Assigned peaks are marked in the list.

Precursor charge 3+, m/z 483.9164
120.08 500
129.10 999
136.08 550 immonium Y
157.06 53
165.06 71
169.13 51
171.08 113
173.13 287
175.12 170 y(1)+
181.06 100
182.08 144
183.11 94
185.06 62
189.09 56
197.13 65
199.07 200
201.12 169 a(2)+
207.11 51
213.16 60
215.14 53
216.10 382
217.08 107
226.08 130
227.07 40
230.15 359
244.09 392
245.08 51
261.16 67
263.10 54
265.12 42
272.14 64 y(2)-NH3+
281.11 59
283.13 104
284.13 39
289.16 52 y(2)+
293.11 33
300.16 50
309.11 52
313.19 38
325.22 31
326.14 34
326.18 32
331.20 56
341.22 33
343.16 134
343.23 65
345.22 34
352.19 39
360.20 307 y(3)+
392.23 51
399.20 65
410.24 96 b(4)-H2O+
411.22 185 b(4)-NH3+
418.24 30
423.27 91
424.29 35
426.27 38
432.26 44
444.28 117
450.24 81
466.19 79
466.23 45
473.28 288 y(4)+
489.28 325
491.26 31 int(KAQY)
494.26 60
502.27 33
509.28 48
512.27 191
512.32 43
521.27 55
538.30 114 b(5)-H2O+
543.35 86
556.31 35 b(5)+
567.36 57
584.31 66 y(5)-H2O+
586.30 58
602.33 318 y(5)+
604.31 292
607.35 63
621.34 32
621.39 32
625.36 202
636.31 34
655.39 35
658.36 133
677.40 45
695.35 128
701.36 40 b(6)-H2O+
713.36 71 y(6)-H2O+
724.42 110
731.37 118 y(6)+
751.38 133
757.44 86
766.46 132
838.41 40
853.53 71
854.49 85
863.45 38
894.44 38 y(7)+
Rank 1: EVKAQYEEIANR (almost certain)
Modifications: none | Calculated mass: 1448.7260 Da | Intensity explained: 24% | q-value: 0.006 | Protein: Keratin, type II cytoskeletal 5 (KRT5, P13647) | Taxon: Homo sapiens | Measured neutral mass: 1448.727 Da | Order not fixed by the main ion series: E1-Q5

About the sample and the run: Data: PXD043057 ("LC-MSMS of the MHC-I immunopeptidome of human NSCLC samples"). Organism of origin: Homo sapiens. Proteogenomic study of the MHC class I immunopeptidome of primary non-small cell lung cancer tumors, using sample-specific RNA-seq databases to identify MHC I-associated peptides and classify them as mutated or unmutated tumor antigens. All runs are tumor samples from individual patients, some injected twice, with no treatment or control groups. The sample: material: lung tumor tissue; clinical group: non-small cell lung carcinoma; extract: MHC class I immunoprecipitation (W6/32), eluted peptides. The peptides were not produced by a protease digestion step. For these measurements the instrument was orbitrap.